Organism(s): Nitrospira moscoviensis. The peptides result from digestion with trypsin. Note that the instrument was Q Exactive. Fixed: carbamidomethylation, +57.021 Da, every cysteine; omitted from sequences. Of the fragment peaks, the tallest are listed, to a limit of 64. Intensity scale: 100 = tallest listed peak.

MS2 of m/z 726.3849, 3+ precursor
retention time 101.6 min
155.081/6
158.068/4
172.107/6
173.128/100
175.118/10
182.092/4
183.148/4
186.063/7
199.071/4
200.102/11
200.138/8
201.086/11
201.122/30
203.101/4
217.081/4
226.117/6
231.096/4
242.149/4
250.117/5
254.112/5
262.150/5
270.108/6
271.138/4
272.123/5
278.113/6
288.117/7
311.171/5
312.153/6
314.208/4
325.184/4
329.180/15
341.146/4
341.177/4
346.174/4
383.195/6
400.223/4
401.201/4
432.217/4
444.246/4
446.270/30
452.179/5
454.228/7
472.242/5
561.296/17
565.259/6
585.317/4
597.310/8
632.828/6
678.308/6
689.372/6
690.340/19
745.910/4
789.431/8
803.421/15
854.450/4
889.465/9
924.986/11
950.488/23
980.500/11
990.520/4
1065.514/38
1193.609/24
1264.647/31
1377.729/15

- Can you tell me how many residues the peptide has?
  The peptide has 20 residues.

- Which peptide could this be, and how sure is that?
  1. SLQAAESLLAKDFLEDALSR (99%)

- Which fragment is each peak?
  172.107 is int. QA-CO, 173.128 is a2, 175.118 is y1, 199.071 is int. ES-H2O, 200.102 is int. QA, 200.138 is int. AK, 201.086 is int. AE, 201.122 is b2, 217.081 is int. ES, 242.149 is int. LQ, 254.112 is int. AAE-H2O, 262.150 is y2, 270.108 is int. AES-H2O, 271.138 is int. QAA, 272.123 is int. AAE, 288.117 is int. AES, 311.171 is b3-H2O, 312.153 is b3-NH3, 314.208 is int. SLL, 329.180 is b3, 383.195 is b4-NH3, 401.201 is int. AESL, 446.270 is y4, 454.228 is b5-NH3, 561.296 is y5, 597.310 is y10++, 632.828 is y11++, 689.372 is y12++, 690.340 is y6, 745.910 is y13++, 789.431 is y14++, 803.421 is y7, 889.465 is y16++, 924.986 is y17++, 950.488 is y8, 980.500 is y18-NH3++, 1065.514 is y9, 1193.609 is y10, 1264.647 is y11, 1377.729 is y12

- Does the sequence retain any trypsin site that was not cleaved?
  The enzyme failed to cut after K11, giving a count of 1.

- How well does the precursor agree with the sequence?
  The deviation from the calculated m/z of 726.3865 is -2.2 ppm.

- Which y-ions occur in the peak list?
  y1, y2, y4, y5, y6, y7, y8, y9, y10, y11, y12, y13, y14, y16 and y17.